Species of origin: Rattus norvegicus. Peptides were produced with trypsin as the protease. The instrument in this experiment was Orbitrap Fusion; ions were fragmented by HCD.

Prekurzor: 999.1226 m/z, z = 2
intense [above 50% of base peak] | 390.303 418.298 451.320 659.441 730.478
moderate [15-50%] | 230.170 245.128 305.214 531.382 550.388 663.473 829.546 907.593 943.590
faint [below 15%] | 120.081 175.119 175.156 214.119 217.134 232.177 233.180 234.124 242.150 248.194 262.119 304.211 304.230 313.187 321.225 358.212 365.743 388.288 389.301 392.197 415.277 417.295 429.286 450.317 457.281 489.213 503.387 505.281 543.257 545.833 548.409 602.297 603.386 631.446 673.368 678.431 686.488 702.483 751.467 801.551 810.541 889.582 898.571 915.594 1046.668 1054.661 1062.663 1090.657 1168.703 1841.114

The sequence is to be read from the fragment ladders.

Taking the precursor at m/z 999.1226 with its charge of 2+, we get a neutral mass of 1996.231 Da.

For the y series, read from the C-terminus and start from water plus a proton (19.018):
y1 451.320: +432.302 = K(+304.21)
y2 550.388: +99.068 = V
y3 663.473: +113.085 = L/I
y4 810.541: +147.068 = F
y5 907.593: +97.052 = P
y6 1054.661: +147.068 = F
y7 1168.703: +114.042 = N
Subtracting the last y ion from MH+: 828.53 = residues not identified by this step

b series read N-terminus first; origin at a proton (1.007):
b1 418.298: +417.291 = L/I with the terminal +304.21
b2 531.382: +113.084 = L/I
b3 659.441: +128.059 = Q
b4 730.478: +71.037 = A
b5 829.546: +99.068 = V
b6 943.590: +114.044 = N
b7 1090.657: +147.067 = F

The peptide comes out as [TMTpro]-ILQAVNFPFLVK[TMTpro], calculated mass 1996.237 Da. The masses do not tell L from I, so that choice is not read from the ladders.

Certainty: 99%
Interpreted peaks: b1 418.298, y1 451.320, b3 659.441, a1 390.303, b4 730.478, b2 531.382, intact tag 305.214, y5 907.593, y2 550.388, b6 943.590, b5 829.546, y3 663.473, int FP 245.128, int PFL 358.212, b7 1090.657, int FP-CO 217.134, F immonium 120.081, a4 702.483, a3 631.446, y6 1054.661, a5 801.551, int PFLV 457.281, int LQ 242.150, y7 1168.703, a7 1062.663, y4 810.541, int LQA 313.187, a2 503.387, a6 915.594, int NF-CO 234.124, int VN 214.119, int FPFL 505.281, int FPF 392.197, int NF 262.119